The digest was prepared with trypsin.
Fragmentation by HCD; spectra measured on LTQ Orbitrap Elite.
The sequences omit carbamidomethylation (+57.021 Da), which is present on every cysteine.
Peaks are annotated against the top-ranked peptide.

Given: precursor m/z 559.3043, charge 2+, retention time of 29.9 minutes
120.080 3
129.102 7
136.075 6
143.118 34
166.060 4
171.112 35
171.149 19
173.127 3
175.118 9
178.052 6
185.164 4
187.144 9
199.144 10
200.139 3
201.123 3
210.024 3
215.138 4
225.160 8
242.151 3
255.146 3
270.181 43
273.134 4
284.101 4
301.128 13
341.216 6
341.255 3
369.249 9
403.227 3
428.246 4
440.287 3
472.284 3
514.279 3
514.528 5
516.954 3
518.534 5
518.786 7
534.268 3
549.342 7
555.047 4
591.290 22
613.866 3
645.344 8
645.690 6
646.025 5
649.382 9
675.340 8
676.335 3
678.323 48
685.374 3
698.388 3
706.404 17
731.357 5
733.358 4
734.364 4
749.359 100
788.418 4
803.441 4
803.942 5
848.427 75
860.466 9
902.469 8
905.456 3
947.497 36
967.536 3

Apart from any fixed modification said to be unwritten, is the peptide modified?
Negative.

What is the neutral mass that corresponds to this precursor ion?
From (m/z − 1.00728) × 2 we get 1116.594 Da.

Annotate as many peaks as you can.
y1 +R = 175.12 | y3 +VE = 403.23 | y4 +M = 534.27 | y5 +G = 591.29 | y6 +S = 678.32 | y7 +A = 749.36 | y8 +V = 848.43 | y9 +V = 947.50 | b2 +AV = 171.11 | b3 +V = 270.18 | b4 +V = 369.25 | b5 +A = 440.29 | a2 = 143.12 | a4 = 341.26 | VV-28 internal = 171.15 | VV internal = 199.14

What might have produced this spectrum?
AVVVASGMVER [confident]